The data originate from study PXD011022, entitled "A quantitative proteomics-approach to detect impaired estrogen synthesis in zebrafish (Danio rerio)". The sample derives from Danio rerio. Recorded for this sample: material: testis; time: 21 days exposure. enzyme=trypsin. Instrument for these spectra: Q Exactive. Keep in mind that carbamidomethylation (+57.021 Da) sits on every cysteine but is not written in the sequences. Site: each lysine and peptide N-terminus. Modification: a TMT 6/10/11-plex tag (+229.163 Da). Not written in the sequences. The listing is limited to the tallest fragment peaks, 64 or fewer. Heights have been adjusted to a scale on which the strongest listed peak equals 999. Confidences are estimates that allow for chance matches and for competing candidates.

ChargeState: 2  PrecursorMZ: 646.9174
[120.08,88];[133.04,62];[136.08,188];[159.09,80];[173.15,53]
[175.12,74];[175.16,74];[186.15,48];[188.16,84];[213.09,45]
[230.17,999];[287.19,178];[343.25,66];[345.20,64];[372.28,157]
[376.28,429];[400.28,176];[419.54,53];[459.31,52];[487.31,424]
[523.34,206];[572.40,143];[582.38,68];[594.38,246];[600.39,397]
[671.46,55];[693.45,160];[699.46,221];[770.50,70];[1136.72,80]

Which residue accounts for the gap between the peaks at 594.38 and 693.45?
With a residue mass of 99.07, valine (V) matches the gap of 99.07.

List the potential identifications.
GLSIVAFK
Conf.: high

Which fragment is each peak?
230.17	intact tag
376.28	y1
487.31	b3
600.39	b4
594.38	y3
699.46	b5
523.34	y2
287.19	b1
400.28	b2
693.45	y4
372.28	a2
572.40	a4
120.08	imm(F)
770.50	b6
582.38	b4-H2O
671.46	a5
459.31	a3

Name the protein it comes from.
Alpha-2-HS-glycoprotein 2 (ahsg2, A5WWI5), residues 154 to 161.

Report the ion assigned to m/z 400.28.
The identity of the m/z 400.28 peak is b2: the first 2 residues (GL), charge 1+.

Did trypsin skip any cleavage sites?
Missed sites: 0.

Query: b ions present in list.
b1, b2, b3, b4, b5 and b6.